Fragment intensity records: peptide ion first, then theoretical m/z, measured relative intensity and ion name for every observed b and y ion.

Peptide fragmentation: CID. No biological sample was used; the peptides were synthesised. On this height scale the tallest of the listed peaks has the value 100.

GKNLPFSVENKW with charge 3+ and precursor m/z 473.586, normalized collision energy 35
186.124;6%(b2+) 205.097;22%(y1+) 255.655;3%(b5++) 288.642;6%(y4++) 329.190;25%(b6++) 333.192;3%(y2+) 338.177;50%(y5++) 372.706;31%(b7++)
381.693;34%(y6++) 413.251;100%(b4+) 422.240;56%(b8++) 447.235;31%(y3+) 455.227;25%(y7++) 486.761;22%(b9++) 503.753;44%(y8++) 510.303;6%(b5+)
543.783;6%(b10++) 560.295;16%(y9++) 576.278;100%(y4+) 607.830;53%(b11++) 617.317;22%(y10++) 657.372;28%(b6+) 675.346;28%(y5+) 744.404;25%(b7+)
762.378;22%(y6+) 843.472;6%(b8+)

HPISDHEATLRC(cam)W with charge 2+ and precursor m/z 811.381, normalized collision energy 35
235.119;7%(b2+) 348.203;2%(b3+) 365.128;2%(y2+) 435.235;1%(b4+) 521.229;6%(y3+) 536.753;2%(y8++) 550.262;11%(b5+) 551.270;2%(b10++)
629.320;5%(b11++) 634.313;4%(y4+) 637.783;7%(y10++) 687.321;2%(b6+) 694.325;13%(y11++) 709.336;18%(b12++) 735.361;6%(y5+) 742.851;100%(y12++)
806.398;3%(y6+) 887.401;2%(b8+) 935.440;7%(y7+) 988.448;1%(b9+) 1072.499;56%(y8+) 1101.532;3%(b10+) 1187.526;4%(y9+) 1257.633;3%(b11+)
1274.558;39%(y10+) 1387.642;35%(y11+) 1484.695;5%(y12+)

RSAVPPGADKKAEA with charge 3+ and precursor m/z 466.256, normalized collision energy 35
256.153;9%(b5++) 273.666;5%(y5++) 315.178;3%(b3+) 331.179;3%(y6++) 333.190;2%(b7++) 366.698;5%(y7++) 368.709;2%(b8++) 414.246;100%(b4+)
418.230;3%(y4+) 426.222;1%(b9++) 443.735;9%(y9++) 492.261;51%(y10++) 511.299;2%(b5+) 546.325;5%(y5+) 554.317;6%(b11++) 589.836;4%(b12++)
620.830;2%(y13++) 654.357;4%(b13++) 661.352;8%(y6+) 665.373;6%(b7+) 732.389;4%(y7+) 736.410;2%(b8+) 789.410;13%(y8+) 851.437;4%(b9+)
886.463;18%(y9+)

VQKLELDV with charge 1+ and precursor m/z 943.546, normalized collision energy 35
356.229;8%(b3+) 469.313;30%(b4+) 588.324;2%(y5+) 598.356;38%(b5+) 711.440;88%(b6+) 716.419;46%(y6+) 826.467;100%(b7+) 844.477;16%(y7+)

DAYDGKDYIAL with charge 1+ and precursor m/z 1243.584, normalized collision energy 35
350.135;1%(b3+) 465.162;3%(b4+) 522.183;3%(b5+) 650.278;26%(b6+) 722.408;2%(y6+) 765.305;28%(b7+) 779.430;18%(y7+) 894.457;7%(y8+)
928.368;38%(b8+) 1041.452;100%(b9+) 1057.520;4%(y9+) 1112.490;65%(b10+) 1128.557;23%(y10+)

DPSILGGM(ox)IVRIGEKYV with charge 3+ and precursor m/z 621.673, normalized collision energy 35
213.087;3%(b2+) 281.150;2%(y2+) 298.158;1%(y5++) 300.119;5%(b3+) 409.245;2%(y3+) 413.203;7%(b4+) 432.751;4%(y7++) 482.285;3%(y8++)
526.287;25%(b5+) 538.287;3%(y4+) 578.313;8%(b11++) 583.309;12%(b6+) 595.309;4%(y5+) 612.344;13%(y10++) 634.855;1%(b12++) 640.330;9%(b7+)
663.366;2%(b13++) 669.366;100%(y12++) 708.393;2%(y6+) 725.908;92%(y13++) 727.887;3%(b14++) 782.450;22%(y14++) 787.365;1%(b8+) 791.935;2%(b15++)
825.966;26%(y15++) 864.494;2%(y7+) 873.466;8%(b16++) 874.492;4%(y16++) 900.450;3%(b9+) 999.518;2%(b10+)

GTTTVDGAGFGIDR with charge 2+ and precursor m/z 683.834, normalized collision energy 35
290.146;9%(y2+) 361.172;3%(b4+) 403.230;5%(y3+) 460.251;39%(y4+) 554.275;4%(y11++) 575.267;13%(b6+) 604.799;10%(y12++) 607.320;14%(y5+)
632.289;3%(b7+) 664.341;51%(y6+) 703.326;10%(b8+) 735.378;8%(y7+) 760.347;4%(b9+) 792.400;36%(y8+) 907.427;100%(y9+) 964.437;3%(b11+)
1006.495;14%(y10+) 1077.521;6%(b12+) 1107.543;6%(y11+) 1192.548;4%(b13+)

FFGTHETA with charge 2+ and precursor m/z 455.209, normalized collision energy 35
191.103;2%(y2+) 295.144;36%(b2+) 320.145;1%(y3+) 352.166;2%(b3+) 381.674;9%(y7++) 410.685;22%(b7++) 558.252;3%(y5+) 590.272;2%(b5+)
615.273;100%(y6+) 719.315;4%(b6+) 762.342;7%(y7+) 820.362;3%(b7+)

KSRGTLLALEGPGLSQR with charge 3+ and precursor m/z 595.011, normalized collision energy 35
175.119;1%(y1+) 303.178;3%(y2+) 329.188;24%(y6++) 357.698;20%(y7++) 378.740;12%(b7++) 390.210;26%(y3+) 414.259;24%(b8++) 422.220;4%(y8++)
429.257;1%(b4+) 470.801;57%(b9++) 478.762;18%(y9++) 503.294;10%(y4+) 514.280;4%(y10++) 530.305;2%(b5+) 535.322;87%(b10++) 560.315;12%(y5+)
563.833;47%(b11++) 570.822;2%(y11++) 612.359;3%(b12++) 627.364;2%(y12++) 640.870;21%(b13++) 643.389;4%(b6+) 657.368;78%(y6+) 677.888;2%(y13++)
697.412;15%(b14++) 714.389;100%(y7+) 740.928;7%(b15++) 756.473;12%(b7+) 784.449;2%(y15++) 804.957;5%(b16++) 827.510;21%(b8+) 843.432;44%(y8+)
940.594;8%(b9+) 956.516;13%(y9+) 1027.553;4%(y10+) 1069.636;9%(b10+) 1126.658;10%(b11+)

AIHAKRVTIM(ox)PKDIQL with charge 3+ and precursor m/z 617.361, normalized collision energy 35
197.116;4%(b4++) 260.160;7%(y2+) 261.163;12%(b5++) 322.187;18%(b3+) 339.214;4%(b6++) 357.213;7%(y6++) 373.245;5%(y3+) 388.748;9%(b7++)
393.224;11%(b4+) 439.272;4%(b8++) 487.273;12%(y8++) 488.271;9%(y4+) 495.814;19%(b9++) 521.319;14%(b5+) 537.797;21%(y9++) 569.332;65%(b10++)
587.331;12%(y10++) 665.382;11%(y11++) 677.421;4%(b6+) 681.906;9%(b12++) 713.419;16%(y6+) 729.429;32%(y12++) 739.419;37%(b13++) 764.948;40%(y13++)
776.489;9%(b7+) 795.961;100%(b14++) 833.477;37%(y14++) 859.990;49%(b15++) 860.455;58%(y7+) 877.537;4%(b8+) 890.019;2%(y15++) 973.539;21%(y8+)
990.621;7%(b9+) 1137.656;5%(b10+)